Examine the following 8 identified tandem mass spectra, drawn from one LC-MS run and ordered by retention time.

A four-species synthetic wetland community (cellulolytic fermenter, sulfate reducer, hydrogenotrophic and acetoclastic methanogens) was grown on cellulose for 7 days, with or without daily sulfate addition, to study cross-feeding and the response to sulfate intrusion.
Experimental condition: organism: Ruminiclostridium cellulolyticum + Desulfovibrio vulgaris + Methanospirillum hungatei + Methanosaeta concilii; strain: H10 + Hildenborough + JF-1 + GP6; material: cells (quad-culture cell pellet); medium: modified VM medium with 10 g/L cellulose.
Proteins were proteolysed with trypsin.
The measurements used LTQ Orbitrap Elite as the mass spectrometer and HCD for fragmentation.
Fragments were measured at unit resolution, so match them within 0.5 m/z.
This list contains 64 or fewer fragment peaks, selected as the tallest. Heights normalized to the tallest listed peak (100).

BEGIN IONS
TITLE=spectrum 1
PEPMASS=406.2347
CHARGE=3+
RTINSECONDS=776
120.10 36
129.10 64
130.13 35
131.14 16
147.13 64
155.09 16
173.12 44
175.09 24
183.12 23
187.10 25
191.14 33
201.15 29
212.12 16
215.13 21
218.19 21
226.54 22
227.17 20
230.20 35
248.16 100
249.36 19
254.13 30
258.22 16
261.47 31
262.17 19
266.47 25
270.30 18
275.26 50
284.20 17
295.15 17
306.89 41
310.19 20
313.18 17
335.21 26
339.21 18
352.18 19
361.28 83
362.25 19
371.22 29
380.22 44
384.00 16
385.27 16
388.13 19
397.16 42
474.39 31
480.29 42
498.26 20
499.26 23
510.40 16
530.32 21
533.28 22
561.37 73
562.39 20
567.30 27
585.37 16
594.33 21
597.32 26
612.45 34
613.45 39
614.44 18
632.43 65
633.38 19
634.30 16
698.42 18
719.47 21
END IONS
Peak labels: 147.13 = y1 +K, 248.16 = y2 +T, 361.28 = y3 +I, 474.39 = y4 +I, 561.37 = y5 +S, 632.43 = y6 +A, 719.47 = y7 +S, 397.16 = b4, 498.26 = b5 +T, 585.37 = b6 +S, 129.10 = y1-H2O, 380.22 = b4-NH3, 480.29 = b5-H2O, 567.30 = b6-H2O, 362.25 = y3+i, 562.39 = y5+i, 633.38 = y6+i
Interpretation: KGPNTSASIITK [high, 99%]
Precursor error: -0.0 ppm | Source protein: NLP/P60 protein (Ccel_1956, B8I3G1) | Residues: 43-54 | Residues whose order the peaks leave open: K1-N4

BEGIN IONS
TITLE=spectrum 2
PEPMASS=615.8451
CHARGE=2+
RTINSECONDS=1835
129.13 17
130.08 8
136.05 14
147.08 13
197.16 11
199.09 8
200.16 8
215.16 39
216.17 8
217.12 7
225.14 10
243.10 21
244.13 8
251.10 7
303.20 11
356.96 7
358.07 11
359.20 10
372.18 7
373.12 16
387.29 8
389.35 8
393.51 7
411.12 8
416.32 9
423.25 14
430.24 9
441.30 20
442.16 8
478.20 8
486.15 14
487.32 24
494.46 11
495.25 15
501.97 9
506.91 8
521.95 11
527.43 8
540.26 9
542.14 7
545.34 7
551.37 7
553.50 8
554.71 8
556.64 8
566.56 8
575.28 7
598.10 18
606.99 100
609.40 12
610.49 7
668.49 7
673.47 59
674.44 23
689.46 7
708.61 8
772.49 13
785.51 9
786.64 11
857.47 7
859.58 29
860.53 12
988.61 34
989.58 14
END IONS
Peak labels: 147.08 = y1 +K, 303.20 = y2 +R, 416.32 = y3 +I, 487.32 = y4 +A, 673.47 = y5 +W, 772.49 = y6 +V, 859.58 = y7 +S, 430.24 = y7^2, 988.61 = y8 +E, 551.37 = y9^2 +L, 243.10 = b2 +EL, 372.18 = b3 +E, 129.13 = y1-H2O, 225.14 = b2-H2O, 540.26 = b5-H2O, 215.16 = a2, 606.99 = p-H2O^2, 674.44 = y5+i, 860.53 = y7+i, 989.58 = y8+i
Interpretation: ELESVWAIRK [high, 99%]
Precursor error: -1.0 ppm | Source protein: Transcription termination factor Rho (rho, B8I1N0) | Residues: 638-647 | Residues whose order the peaks leave open: none

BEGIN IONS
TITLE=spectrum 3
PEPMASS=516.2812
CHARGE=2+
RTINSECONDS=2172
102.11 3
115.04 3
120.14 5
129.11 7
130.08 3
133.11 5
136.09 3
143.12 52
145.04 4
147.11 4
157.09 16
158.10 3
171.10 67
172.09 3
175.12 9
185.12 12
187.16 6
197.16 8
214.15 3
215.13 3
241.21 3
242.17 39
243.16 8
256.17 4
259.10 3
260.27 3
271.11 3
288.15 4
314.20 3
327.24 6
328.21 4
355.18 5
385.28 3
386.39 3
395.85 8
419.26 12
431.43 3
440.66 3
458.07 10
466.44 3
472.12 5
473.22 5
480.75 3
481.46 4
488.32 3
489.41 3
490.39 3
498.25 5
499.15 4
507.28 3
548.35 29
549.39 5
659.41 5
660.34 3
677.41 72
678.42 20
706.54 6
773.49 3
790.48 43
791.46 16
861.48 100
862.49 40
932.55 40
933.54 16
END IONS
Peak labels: 175.12 = y1 +R, 288.15 = y2 +L, 419.26 = y3 +M, 548.35 = y4 +E, 677.41 = y5 +E, 790.48 = y6 +L, 395.85 = y6^2, 861.48 = y7 +A, 932.55 = y8 +A, 171.10 = b2 +VA, 242.17 = b3 +A, 355.18 = b4 +L, 157.09 = y1-H2O, 271.11 = y2-NH3, 659.41 = y5-H2O, 773.49 = y6-NH3, 143.12 = a2, 214.15 = a3, 327.24 = a4, 507.28 = p-H2O^2, 549.39 = y4+i, 678.42 = y5+i, 791.46 = y6+i, 862.49 = y7+i, 933.54 = y8+i
Interpretation: VAALEEMLR [high, 99%]
Precursor error: -0.3 ppm | Source protein: Acetolactate synthase small subunit (Ccel_3436, B8I1T9) | Residues: 132-140 | Residues whose order the peaks leave open: none

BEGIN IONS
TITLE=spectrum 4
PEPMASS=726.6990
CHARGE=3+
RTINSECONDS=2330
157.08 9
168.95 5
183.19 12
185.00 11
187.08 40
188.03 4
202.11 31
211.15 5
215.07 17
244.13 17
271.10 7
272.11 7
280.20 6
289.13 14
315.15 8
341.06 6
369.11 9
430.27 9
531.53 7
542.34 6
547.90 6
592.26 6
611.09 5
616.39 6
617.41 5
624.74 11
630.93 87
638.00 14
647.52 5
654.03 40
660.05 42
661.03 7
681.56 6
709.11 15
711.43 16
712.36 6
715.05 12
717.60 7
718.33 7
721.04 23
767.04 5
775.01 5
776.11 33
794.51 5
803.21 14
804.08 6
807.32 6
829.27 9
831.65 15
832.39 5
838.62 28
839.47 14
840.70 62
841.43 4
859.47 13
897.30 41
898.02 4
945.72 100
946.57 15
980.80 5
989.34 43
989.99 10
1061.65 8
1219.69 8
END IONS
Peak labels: 244.13 = y2 +PK, 616.39 = y5 +PKF, 859.47 = y7 +SR, 430.27 = y7^2, 1061.65 = y9 +SD, 531.53 = y9^2, 638.00 = y11^2 +NV, 711.43 = y12^2 +F, 776.11 = y13^2 +E, 840.70 = y14^2 +E, 897.30 = y15^2 +I, 945.72 = y16^2 +P, 630.93 = y16^3, 989.34 = y17^2 +S, 202.11 = b2 +SN, 289.13 = b3 +S, 841.43 = y7-H2O, 767.04 = y13-H2O^2, 831.65 = y14-H2O^2, 185.00 = b2-NH3, 271.10 = b3-H2O, 272.11 = b3-NH3, 369.11 = b4-NH3, 660.05 = y17^3 or b12^2, 721.04 = p-H2O^3
Interpretation: SNSPIEEFNVSDSRPKFPK [high, 99%]
Precursor error: -0.1 ppm | Source protein: tRNA synthetase class I (M) (Ccel_0205, B8I512) | Residues: 8-26 | Residues whose order the peaks leave open: S1-N2, N9-V10, S11-D12, S13-R14, P15-F17, P18-K19

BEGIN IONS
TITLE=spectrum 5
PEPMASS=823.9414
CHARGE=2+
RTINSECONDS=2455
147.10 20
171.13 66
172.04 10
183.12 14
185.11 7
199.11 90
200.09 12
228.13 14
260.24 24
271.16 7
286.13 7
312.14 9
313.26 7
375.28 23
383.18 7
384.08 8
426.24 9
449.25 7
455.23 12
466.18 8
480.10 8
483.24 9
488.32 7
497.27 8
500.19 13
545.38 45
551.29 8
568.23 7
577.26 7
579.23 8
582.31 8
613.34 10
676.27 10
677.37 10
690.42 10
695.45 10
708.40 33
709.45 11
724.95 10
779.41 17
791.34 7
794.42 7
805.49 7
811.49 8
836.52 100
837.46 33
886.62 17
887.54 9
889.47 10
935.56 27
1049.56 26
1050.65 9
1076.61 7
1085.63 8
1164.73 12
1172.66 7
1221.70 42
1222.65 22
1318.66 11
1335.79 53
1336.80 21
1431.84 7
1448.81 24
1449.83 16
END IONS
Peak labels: 147.10 = y1 +K, 260.24 = y2 +I, 375.28 = y3 +D, 488.32 = y4 +L, 545.38 = y5 +G, 708.40 = y6 +Y, 779.41 = y7 +A, 836.52 = y8 +G, 935.56 = y9 +V, 1049.56 = y10 +N, 1164.73 = y11 +D, 1221.70 = y12 +G, 1335.79 = y13 +N, 1448.81 = y14 +I, 724.95 = y14^2, 199.11 = b2 +VV, 312.14 = b3 +I, 426.24 = b4 +N, 483.24 = b5 +G, 811.49 = b8 +DNV, 690.42 = y6-H2O, 1318.66 = y13-NH3, 1431.84 = y14-NH3, 466.18 = b5-NH3, 695.45 = b7-NH3, 794.42 = b8-NH3, 1085.63 = b11-NH3, 171.13 = a2, 709.45 = y6+i, 837.46 = y8+i, 1050.65 = y10+i, 1222.65 = y12+i, 1336.80 = y13+i, 1449.83 = y14+i
Interpretation: VVINGDNVGAYGLDIK [high, 99%]
Precursor error: +0.4 ppm | Source protein: Radical SAM domain protein (Ccel_1045, B8I9E7) | Residues: 178-193 | Residues whose order the peaks leave open: none

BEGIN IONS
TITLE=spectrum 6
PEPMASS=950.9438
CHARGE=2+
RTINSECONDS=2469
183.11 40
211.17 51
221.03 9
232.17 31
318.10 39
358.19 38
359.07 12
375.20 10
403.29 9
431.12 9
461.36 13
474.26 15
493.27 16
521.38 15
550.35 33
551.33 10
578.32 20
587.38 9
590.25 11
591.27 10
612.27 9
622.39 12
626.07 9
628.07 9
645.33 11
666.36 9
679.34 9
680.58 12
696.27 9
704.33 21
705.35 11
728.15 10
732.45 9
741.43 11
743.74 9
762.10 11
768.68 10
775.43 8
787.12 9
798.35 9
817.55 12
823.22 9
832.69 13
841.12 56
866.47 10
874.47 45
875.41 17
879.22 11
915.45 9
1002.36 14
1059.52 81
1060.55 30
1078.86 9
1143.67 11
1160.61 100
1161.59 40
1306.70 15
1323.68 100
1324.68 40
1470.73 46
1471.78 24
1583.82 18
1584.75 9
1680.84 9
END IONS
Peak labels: 232.17 = y2 +GR, 461.36 = y4 +ND, 590.25 = y5 +E, 704.33 = y6 +N, 817.55 = y7 +L, 874.47 = y8 +G, 1002.36 = y9 +Q, 1059.52 = y10 +G, 1160.61 = y11 +T, 1323.68 = y12 +Y, 1470.73 = y13 +F, 1583.82 = y14 +L, 1680.84 = y15 +P, 841.12 = y15^2, 221.03 = b2 +GY, 318.10 = b3 +P, 431.12 = b4 +L, 578.32 = b5 +F, 741.43 = b6 +Y, 521.38 = y10-H2O^2, 1306.70 = y12-NH3, 403.29 = a4, 550.35 = a5, 705.35 = y6+i, 875.41 = y8+i, 1060.55 = y10+i, 1161.59 = y11+i, 1324.68 = y12+i, 1471.78 = y13+i, 1584.75 = y14+i
Interpretation: GYPLFYTGQGLNENDGR [high, 99%]
Precursor error: -1.1 ppm | Source protein: Pyrrolo-quinoline quinone (Ccel_2464, B8I628) | Residues: 272-288 | Residues whose order the peaks leave open: G1-Y2, N14-D15, G16-R17

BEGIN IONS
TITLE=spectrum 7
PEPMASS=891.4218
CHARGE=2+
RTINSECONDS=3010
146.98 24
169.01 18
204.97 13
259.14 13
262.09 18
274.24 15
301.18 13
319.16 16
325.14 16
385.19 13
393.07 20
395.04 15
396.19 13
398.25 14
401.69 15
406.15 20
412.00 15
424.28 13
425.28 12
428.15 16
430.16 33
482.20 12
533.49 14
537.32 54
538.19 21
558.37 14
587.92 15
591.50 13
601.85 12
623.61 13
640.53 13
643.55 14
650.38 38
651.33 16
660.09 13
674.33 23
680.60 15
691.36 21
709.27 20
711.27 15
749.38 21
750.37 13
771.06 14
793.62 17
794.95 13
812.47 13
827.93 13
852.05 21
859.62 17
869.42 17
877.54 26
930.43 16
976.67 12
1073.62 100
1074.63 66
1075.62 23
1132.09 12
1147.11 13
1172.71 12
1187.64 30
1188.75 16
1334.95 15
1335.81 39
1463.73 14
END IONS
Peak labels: 262.09 = y2 +DK, 406.15 = y4 +GS, 537.32 = y5 +M, 650.38 = y6 +I, 749.38 = y7 +V, 877.54 = y8 +Q, 976.67 = y9 +V, 1073.62 = y10 +P, 1187.64 = y11 +N, 1463.73 = y13 +EF, 319.16 = b4, 709.27 = b7 +EFN, 301.18 = b4-H2O, 430.16 = b5-H2O, 691.36 = b7-H2O, 538.19 = y5+i, 651.33 = y6+i, 1074.63 = y10+i, 1188.75 = y11+i
Interpretation: SSGSEFNPVQVIMGSDK [high, 99%]
Precursor error: -0.6 ppm | Source protein: S-layer domain protein (Ccel_3397, B8I1Q0) | Residues: 744-760 | Residues whose order the peaks leave open: S1-S4, E5-F6, G14-S15, D16-K17

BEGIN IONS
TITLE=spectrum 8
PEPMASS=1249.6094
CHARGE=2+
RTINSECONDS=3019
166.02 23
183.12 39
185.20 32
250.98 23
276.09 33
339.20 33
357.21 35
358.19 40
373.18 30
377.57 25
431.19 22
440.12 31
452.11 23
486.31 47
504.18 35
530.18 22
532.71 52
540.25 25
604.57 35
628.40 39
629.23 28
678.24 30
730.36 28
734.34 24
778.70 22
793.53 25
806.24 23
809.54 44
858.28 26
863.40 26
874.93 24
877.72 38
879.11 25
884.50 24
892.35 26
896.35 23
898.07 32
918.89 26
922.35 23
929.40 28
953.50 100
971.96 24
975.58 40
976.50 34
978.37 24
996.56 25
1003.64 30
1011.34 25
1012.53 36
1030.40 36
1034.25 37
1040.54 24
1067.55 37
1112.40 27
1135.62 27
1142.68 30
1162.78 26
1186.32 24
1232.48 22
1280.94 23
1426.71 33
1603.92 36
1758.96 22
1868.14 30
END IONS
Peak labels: 357.21 = y3 +PIK, 628.40 = y6 +SLA, 953.50 = y9 +PID, 1067.55 = y10 +N, 504.18 = b4, 896.35 = b7 +QYT, 339.20 = y3-H2O or b3-H2O
Interpretation: EQVM(+15.99)QYTGYDSLNPIDSLAPIK [fairly high, 90%]
Precursor error: -0.2 ppm | Source protein: Chitinase II (Ccel_2893, B8I887) | Residues: 231-252 | Residues whose order the peaks leave open: E1-M4, Q5-T7, G8-L12, P14-D16, S17-A19, P20-K22